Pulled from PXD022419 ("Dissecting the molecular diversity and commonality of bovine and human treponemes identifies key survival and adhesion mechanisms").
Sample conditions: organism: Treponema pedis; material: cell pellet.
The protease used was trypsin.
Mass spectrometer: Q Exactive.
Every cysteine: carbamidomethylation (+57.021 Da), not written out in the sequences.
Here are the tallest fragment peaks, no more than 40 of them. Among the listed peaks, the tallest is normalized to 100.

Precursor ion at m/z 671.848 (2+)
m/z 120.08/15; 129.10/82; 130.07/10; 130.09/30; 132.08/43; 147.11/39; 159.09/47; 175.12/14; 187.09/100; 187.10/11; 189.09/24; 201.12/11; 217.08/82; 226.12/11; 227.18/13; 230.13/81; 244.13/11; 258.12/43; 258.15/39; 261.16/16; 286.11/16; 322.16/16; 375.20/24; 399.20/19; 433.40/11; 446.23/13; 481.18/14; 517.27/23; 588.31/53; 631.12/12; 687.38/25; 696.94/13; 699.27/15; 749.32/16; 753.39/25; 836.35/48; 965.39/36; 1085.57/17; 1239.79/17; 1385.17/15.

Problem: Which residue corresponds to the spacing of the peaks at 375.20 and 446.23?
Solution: Gap 71.03: alanine (A), residue mass 71.04.

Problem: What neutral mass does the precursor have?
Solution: Computed: 1341.681 Da. Method: (m/z − 1.00728) × 2.

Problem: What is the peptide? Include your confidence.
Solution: AWNGNLVAAANNK
Confidence in the match: 0.99

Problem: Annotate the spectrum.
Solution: y1 +K = 147.11 | y2 +N = 261.16 | y3 +N = 375.20 | y4 +A = 446.23 | y5 +A = 517.27 | y6 +A = 588.31 | y7 +V = 687.38 | y11 = 1085.57 | b2 +AW = 258.12 | y1-H2O = 129.10 | y1-NH3 = 130.09 | y2-NH3 = 244.13 | a2 = 230.13 | internal NGN = 286.11 | internal NGNL = 399.20 | immonium W = 159.09

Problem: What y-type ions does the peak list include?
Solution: y1, y2, y3, y4, y5, y6, y7 and y11.

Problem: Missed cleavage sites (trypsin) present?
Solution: Zero missed sites.

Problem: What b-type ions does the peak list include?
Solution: b2.

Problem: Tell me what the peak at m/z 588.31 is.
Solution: m/z 588.31 is y6: the last 6 residues (AAANNK), charge 1+.